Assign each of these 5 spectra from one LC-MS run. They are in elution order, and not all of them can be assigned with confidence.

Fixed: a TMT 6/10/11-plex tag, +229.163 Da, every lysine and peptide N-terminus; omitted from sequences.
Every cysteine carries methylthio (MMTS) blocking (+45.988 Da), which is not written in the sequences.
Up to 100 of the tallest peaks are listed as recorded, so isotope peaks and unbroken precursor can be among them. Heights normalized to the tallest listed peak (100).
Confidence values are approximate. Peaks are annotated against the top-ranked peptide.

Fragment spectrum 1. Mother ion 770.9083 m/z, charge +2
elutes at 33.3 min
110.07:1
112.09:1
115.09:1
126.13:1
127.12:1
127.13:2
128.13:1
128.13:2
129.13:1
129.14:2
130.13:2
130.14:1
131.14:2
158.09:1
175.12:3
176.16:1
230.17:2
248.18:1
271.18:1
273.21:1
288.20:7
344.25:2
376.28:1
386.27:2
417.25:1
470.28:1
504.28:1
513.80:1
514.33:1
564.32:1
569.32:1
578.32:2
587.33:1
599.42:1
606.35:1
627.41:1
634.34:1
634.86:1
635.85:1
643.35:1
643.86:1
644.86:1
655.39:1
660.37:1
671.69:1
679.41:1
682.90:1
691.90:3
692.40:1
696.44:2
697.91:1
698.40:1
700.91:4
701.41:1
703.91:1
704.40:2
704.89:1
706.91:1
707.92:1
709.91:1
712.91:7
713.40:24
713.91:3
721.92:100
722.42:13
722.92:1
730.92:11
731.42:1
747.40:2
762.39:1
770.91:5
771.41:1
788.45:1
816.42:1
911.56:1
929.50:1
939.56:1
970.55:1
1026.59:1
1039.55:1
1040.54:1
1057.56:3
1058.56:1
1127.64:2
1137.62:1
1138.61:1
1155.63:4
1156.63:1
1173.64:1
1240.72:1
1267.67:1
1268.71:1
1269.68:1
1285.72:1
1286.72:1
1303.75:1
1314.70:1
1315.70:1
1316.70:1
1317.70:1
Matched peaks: 175.12: y(1) +R | 288.20: y(2) +I | 417.25: y(3) +E | 504.28: y(4) +S | 660.37: y(6) +GV | 747.40: y(7) +S | 386.27: b(1) +R | 514.33: b(2) +Q | 627.41: b(3) +L | 158.09: y(1)-17 | 271.18: y(2)-17 | 816.42: y(8)-98 | 929.50: y(9)-98 | 1057.56: y(10)-98 | 696.44: b(4)-98 | 939.56: b(7)-98 | 470.28: b(7)-98(2+) | 1026.59: b(8)-98 | 513.80: b(8)-98(2+) | 1155.63: b(9)-98 | 578.32: b(9)-98(2+) | 1268.71: b(10)-98 | 634.86: b(10)-98(2+) | 599.42: a(3) | 721.92: precursor-98(2+) | 762.39: precursor-17(2+) | 770.91: precursor(2+) | 112.09: immonium R-17 | 230.17: whole tag | 126.13: reporter | 127.12: reporter | 127.13: reporter | 128.13: reporter | 128.13: reporter | 129.13: reporter | 129.14: reporter | 130.13: reporter | 130.14: reporter | 131.14: reporter | 722.42: precursor-98(2+) 13C | 722.92: precursor-98(2+) 13C2 | 771.41: precursor(2+) 13C | 1058.56: y(10)-98 13C | 1156.63: b(9)-98 13C
Hits: {"RQLS(ph)SGVSEIR": "85%"}
Monoisotopic mass: 1539.7973 Da; Bond coverage: 9 of 10; Protein's organism: Mus musculus; Termini: one end was not made by the enzyme

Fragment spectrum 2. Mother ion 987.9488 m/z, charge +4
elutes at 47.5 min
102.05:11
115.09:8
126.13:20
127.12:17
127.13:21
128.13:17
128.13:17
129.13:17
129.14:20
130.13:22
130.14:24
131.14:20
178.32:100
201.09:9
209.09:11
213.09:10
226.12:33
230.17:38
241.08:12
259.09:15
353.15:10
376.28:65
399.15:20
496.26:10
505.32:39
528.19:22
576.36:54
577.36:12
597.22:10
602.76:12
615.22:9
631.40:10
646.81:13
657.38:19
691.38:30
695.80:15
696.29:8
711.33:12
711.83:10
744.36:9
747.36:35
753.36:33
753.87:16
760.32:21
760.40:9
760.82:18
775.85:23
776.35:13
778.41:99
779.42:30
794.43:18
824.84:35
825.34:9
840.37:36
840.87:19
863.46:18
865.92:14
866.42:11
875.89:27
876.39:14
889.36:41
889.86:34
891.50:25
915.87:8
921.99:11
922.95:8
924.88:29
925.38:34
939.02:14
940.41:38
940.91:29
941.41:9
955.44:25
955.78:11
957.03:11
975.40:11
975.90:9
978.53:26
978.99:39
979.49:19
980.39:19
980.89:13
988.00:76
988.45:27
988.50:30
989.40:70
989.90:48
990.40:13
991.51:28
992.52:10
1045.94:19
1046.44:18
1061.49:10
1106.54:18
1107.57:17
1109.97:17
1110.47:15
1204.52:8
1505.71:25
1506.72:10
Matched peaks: 376.28: y(1) +K | 505.32: y(2) +E | 576.36: y(3) +A | 691.38: y(4) +D | 778.41: y(5) +S | 891.50: y(6) +I | 978.53: y(7) +S | 1107.57: y(8) +E | 1505.71: y(12) | 753.36: y(12)(2+) | 865.92: y(14)(2+) +PQ | 657.38: b(4) | 794.43: b(5) +H | 1204.52: b(8) +S(ph)QN(deam) | 602.76: b(8)(2+) | 695.80: b(10)(2+) +GE | 760.32: b(11)(2+) +E | 824.84: b(12)(2+) +E | 889.36: b(13)(2+) +E | 924.88: b(14)(2+) +A | 1045.94: b(16)(2+) +EI | 1109.97: b(17)(2+) +Q | 760.40: y(5)-18 | 744.36: y(12)-18(2+) | 863.46: b(6)-98 | 991.51: b(7)-98 | 496.26: b(7)-98(2+) | 1106.54: b(8)-98 | 646.81: b(10)-98(2+) | 711.33: b(11)-98(2+) | 775.85: b(12)-98(2+) | 840.37: b(13)-98(2+) | 875.89: b(14)-98(2+) | 915.87: b(14)-18(2+) | 940.41: b(15)-98(2+) | 980.39: b(15)-18(2+) | 201.09: int EA | 213.09: int PD | 226.12: int QP | 241.08: int EE-18 | 259.09: int EE | 399.15: int PDGE | 528.19: int PDGEE | 615.22: int PDGEES | 102.05: immonium E | 230.17: whole tag | 126.13: reporter | 127.12: reporter | 127.13: reporter | 128.13: reporter | 128.13: reporter | 129.13: reporter | 129.14: reporter | 130.13: reporter | 130.14: reporter | 131.14: reporter | 577.36: y(3) 13C | 696.29: b(10)(2+) 13C | 711.83: b(11)-98(2+) 13C | 753.87: y(12)(2+) 13C | 760.82: b(11)(2+) 13C | 776.35: b(12)-98(2+) 13C | 779.42: y(5) 13C | 825.34: b(12)(2+) 13C | 840.87: b(13)-98(2+) 13C | 866.42: y(14)(2+) 13C | 876.39: b(14)-98(2+) 13C | 889.86: b(13)(2+) 13C | 925.38: b(14)(2+) 13C | 940.91: b(15)-98(2+) 13C | 941.41: b(15)-98(2+) 13C2 | 980.89: b(15)-18(2+) 13C | 992.52: b(7)-98 13C | 1046.44: b(16)(2+) 13C | 1110.47: b(17)(2+) 13C | 1506.72: y(12) 13C
Hits: {"LQGEHS(ph)QN(deam)GEEEEAEIQPQPDGEESISDAEK": "90%"}
Monoisotopic mass: 3947.7475 Da; Bond coverage: 19 of 30; Protein's organism: Mus musculus

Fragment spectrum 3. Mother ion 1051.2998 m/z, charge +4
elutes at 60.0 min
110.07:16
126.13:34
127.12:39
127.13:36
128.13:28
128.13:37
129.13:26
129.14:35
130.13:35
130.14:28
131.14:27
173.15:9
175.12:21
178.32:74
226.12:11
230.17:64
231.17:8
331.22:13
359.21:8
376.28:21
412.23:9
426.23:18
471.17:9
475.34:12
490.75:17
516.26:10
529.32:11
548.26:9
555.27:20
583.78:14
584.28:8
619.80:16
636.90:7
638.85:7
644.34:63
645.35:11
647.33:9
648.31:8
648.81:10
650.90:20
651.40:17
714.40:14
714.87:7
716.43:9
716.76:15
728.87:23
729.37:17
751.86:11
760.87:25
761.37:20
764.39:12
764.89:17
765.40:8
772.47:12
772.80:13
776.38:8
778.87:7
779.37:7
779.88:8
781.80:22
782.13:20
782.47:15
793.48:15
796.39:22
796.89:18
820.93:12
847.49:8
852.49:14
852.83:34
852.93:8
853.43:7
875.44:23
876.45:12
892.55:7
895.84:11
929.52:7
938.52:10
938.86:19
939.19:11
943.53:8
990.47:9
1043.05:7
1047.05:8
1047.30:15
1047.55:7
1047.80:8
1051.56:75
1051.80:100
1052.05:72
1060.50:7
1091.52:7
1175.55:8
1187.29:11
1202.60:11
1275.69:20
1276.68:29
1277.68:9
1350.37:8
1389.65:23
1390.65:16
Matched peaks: 175.12: y(1) +R | 647.33: y(5) | 776.38: y(6) +E | 875.44: y(7) +V | 990.47: y(8) +D | 1091.52: y(9) +T | 1389.65: y(12) +PNS | 359.21: b(1) +E | 529.32: b(3) +GL | 644.34: b(4) +N(deam) | 943.53: b(7) +SVI | 650.90: b(8)(2+) +K | 716.43: b(13)(3+) | 781.80: b(15)(3+) +PV | 852.49: b(17)(3+) +PD | 938.52: b(19)(3+) +EE | 331.22: a(1) | 1047.05: precursor-17(4+) | 471.17: int PDEE | 847.49: int PTQYK | 230.17: whole tag | 126.13: reporter | 127.12: reporter | 127.13: reporter | 128.13: reporter | 128.13: reporter | 129.13: reporter | 129.14: reporter | 130.13: reporter | 130.14: reporter | 131.14: reporter | 231.17: whole tag 13C | 645.35: b(4) 13C | 651.40: b(8)(2+) 13C | 716.76: b(13)(3+) 13C | 782.13: b(15)(3+) 13C | 782.47: b(15)(3+) 13C2 | 852.83: b(17)(3+) 13C | 876.45: y(7) 13C | 938.86: b(19)(3+) 13C | 939.19: b(19)(3+) 13C2 | 1047.30: precursor-17(4+) 13C | 1047.55: precursor-17(4+) 13C2 | 1047.80: precursor-17(4+) 13C3 | 1390.65: y(12) 13C
Hits: {"EGLN(deam)SVIKPTQYKPVPDEEPNSTDVEETLER": "99%"}
Monoisotopic mass: 4201.1887 Da; Bond coverage: 15 of 30; Protein's organism: Mus musculus

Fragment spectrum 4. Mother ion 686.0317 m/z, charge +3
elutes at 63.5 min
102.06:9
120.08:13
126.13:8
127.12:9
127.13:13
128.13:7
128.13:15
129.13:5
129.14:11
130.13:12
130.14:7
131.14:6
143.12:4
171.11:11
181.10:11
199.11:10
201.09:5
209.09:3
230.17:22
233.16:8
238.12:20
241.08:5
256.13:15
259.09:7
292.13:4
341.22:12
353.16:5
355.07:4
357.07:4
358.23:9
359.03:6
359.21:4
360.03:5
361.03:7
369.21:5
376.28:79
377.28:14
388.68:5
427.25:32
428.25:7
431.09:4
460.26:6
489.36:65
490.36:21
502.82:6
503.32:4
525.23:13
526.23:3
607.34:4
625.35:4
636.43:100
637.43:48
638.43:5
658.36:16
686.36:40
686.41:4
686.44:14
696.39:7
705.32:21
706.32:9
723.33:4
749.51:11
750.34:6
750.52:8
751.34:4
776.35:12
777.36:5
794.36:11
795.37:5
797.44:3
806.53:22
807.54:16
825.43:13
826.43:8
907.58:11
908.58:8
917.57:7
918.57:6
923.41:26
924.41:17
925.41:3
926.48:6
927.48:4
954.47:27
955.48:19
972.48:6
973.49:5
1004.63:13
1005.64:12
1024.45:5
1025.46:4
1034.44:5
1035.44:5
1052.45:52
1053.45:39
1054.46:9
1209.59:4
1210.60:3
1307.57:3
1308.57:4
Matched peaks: 376.28: y(1) +K | 489.36: y(2) +L | 636.43: y(3) +F | 749.51: y(4) +I | 806.53: y(5) +G | 907.58: y(6) +T | 1004.63: y(7) +P | 502.82: y(7)(2+) | 358.23: b(1) +Q | 525.23: b(2) +S(ph) | 723.33: b(4) +PT | 794.36: b(5) +A | 923.41: b(6) +E | 1052.45: b(7) +E | 1307.57: b(10) +PTG | 427.25: b(2)-98 | 625.35: b(4)-98 | 705.32: b(4)-18 | 696.39: b(5)-98 | 776.35: b(5)-18 | 825.43: b(6)-98 | 954.47: b(7)-98 | 1034.44: b(7)-18 | 1209.59: b(10)-98 | 1024.45: a(7) | 143.12: int GI-28 | 171.11: int GI | 181.10: int PT-18 | 199.11: int PT | 201.09: int AE | 238.12: int PTG-18 | 241.08: int EE-18 | 256.13: int PTG | 259.09: int EE | 369.21: int PTGI | 102.06: immonium E | 120.08: immonium F | 230.17: whole tag | 126.13: reporter | 127.12: reporter | 127.13: reporter | 128.13: reporter | 128.13: reporter | 129.13: reporter | 129.14: reporter | 130.13: reporter | 130.14: reporter | 131.14: reporter | 377.28: y(1) 13C | 428.25: b(2)-98 13C | 490.36: y(2) 13C | 503.32: y(7)(2+) 13C | 526.23: b(2) 13C | 637.43: y(3) 13C | 638.43: y(3) 13C2 | 706.32: b(4)-18 13C | 750.52: y(4) 13C | 777.36: b(5)-18 13C | 795.37: b(5) 13C | 807.54: y(5) 13C | 826.43: b(6)-98 13C | 908.58: y(6) 13C | 924.41: b(6) 13C | 925.41: b(6) 13C2 | 955.48: b(7)-98 13C | 1005.64: y(7) 13C | 1025.46: a(7) 13C | 1035.44: b(7)-18 13C | 1053.45: b(7) 13C | 1054.46: b(7) 13C2 | 1210.60: b(10)-98 13C | 1308.57: b(10) 13C
Hits: {"QS(ph)PTAEEPTGIFLK": "99%"}
Monoisotopic mass: 2055.0695 Da; Bond coverage: 12 of 13; Protein's organism: Mus musculus; Termini: one end was not made by the enzyme

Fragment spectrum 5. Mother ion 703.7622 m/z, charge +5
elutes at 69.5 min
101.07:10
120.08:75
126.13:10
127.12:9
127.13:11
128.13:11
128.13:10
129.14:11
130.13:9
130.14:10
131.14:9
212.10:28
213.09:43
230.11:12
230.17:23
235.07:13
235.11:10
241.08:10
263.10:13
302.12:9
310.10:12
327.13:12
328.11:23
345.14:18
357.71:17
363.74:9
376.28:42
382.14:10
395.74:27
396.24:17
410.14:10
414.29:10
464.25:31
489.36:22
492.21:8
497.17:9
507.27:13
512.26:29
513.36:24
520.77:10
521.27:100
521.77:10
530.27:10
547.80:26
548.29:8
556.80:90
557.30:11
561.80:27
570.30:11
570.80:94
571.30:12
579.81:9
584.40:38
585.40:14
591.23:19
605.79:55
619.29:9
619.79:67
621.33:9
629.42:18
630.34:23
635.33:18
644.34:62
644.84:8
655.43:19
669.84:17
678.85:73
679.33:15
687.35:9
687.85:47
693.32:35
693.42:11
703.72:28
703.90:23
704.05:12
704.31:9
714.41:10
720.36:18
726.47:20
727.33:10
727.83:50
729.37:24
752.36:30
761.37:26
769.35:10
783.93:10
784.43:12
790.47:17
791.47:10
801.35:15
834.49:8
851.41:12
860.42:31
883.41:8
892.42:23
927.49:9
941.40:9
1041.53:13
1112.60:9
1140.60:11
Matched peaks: 376.28: y(1) +K | 489.36: y(2) +I | 693.42: y(4) +GM(ox) | 790.47: y(5) +P | 395.74: y(5)(2+) | 679.33: y(10)(2+) | 414.29: b(2) +IA | 513.36: b(3) +V | 584.40: b(4) +A | 655.43: b(5) +A | 783.93: b(10)(2+) | 629.42: y(4)-64 | 726.47: y(5)-64 | 363.74: y(5)-64(2+) | 101.07: immonium Q | 120.08: immonium F | 230.17: whole tag | 126.13: reporter | 127.12: reporter | 127.13: reporter | 128.13: reporter | 128.13: reporter | 129.14: reporter | 130.13: reporter | 130.14: reporter | 131.14: reporter | 396.24: y(5)(2+) 13C | 585.40: b(4) 13C | 784.43: b(10)(2+) 13C | 791.47: y(5) 13C
Hits: {"IAVAAQNCYKVTN(deam)GAFT(ph)GEISPGM(ox)IK picked at isotope +1": "40%", "IAVAAQNCYKVTNGAFTGEIS(ph)PGM(ox)IK picked at isotope +2": "35%"}

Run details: Sample source (organism): Mus musculus. The digesting enzyme was trypsin. What were the spectra measured on? Orbitrap Fusion Lumos.